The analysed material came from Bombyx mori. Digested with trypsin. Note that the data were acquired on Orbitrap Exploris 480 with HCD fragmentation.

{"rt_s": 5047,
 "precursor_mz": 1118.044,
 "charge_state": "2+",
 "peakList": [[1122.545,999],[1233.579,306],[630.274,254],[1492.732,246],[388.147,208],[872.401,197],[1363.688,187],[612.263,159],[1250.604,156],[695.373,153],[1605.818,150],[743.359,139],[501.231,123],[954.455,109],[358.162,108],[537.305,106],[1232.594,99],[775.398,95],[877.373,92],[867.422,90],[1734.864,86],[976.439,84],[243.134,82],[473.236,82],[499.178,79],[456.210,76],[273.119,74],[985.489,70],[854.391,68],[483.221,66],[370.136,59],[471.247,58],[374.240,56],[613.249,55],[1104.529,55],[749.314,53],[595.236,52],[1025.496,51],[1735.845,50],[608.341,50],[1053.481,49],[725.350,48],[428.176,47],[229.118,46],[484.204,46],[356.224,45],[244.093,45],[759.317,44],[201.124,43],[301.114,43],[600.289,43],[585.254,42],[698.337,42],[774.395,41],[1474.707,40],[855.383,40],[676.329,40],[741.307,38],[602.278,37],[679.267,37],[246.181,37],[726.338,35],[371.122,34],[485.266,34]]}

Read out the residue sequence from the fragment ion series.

Precursor: m/z 1118.044; charge: 2+; neutral mass: 2234.073 Da.

y fragments, read from the C-terminus, starting with one water and one proton (19.018):
y2 246.181: +227.163 = perhaps K + V (order unknown)
y3 374.240: +128.059 = Q
y4 537.305: +163.065 = Y
y5 608.341: +71.036 = A
y6 695.373: +87.032 = S
y8 867.422: +172.049 = perhaps D + G (order unknown)
y9 954.455: +87.033 = S
y10 1025.496: +71.041 = A
y11 1122.545: +97.049 = P
y12 1250.604: +128.059 = Q
y13 1363.688: +113.084 = L/I
y14 1492.732: +129.044 = E
y15 1605.818: +113.086 = L/I
y16 1734.864: +129.046 = E
Last y ion to MH+: 500.22 = a gap, left open

Reading from the N-terminal end, the b series starts at a proton (1.007):
b(n) 273.119: +272.112 = a gap, left open
b(n) 388.147: +115.028 = D
b(n) 501.231: +113.084 = L/I
b(n) 630.274: +129.043 = E
b(n) 743.359: +113.085 = L/I
b(n) 872.401: +129.042 = E
b(n) 985.489: +113.088 = L/I

The steps fix <gap 272.112>DLELELQPAS<gap 172.049>SAYQ<gap 227.163>, where a mass stands for residues that they leave open. L is written for L/I.

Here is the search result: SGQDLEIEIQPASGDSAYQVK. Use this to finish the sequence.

Gap 272.112 -> SGQ (272.112)
Gap 172.049 -> GD (172.048)
Gap 227.163 -> VK (227.163)
Calculated mass 2234.070 Da; observed 2234.073 Da.

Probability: 0.99
Ions assigned: y11 1122.55, y12-NH3 1233.58, b6 630.27, y14 1492.73, b4 388.15, b8 872.40, y13 1363.69, b6-H2O 612.26, y12 1250.60, y6 695.37, y15 1605.82, b7 743.36, b5 501.23, y9 954.46, internal DLE 358.16, y4 537.31, y12-H2O 1232.59, y8 867.42, y16 1734.86, internal LE 243.13, a5 473.24, b3 273.12, b9 985.49, b8-H2O 854.39, b5-H2O 483.22, b4-H2O 370.14, internal DLEI 471.25, y3 374.24, b6-NH3 613.25, y11-H2O 1104.53, y10 1025.50, y5 608.34, b7-H2O 725.35, internal PASGD 428.18, internal DL 229.12, b5-NH3 484.20, internal QD 244.09, internal DL-CO 201.12, internal GQD 301.11, b8-NH3 855.38, a6 602.28, y2 246.18, b7-NH3 726.34, b4-NH3 371.12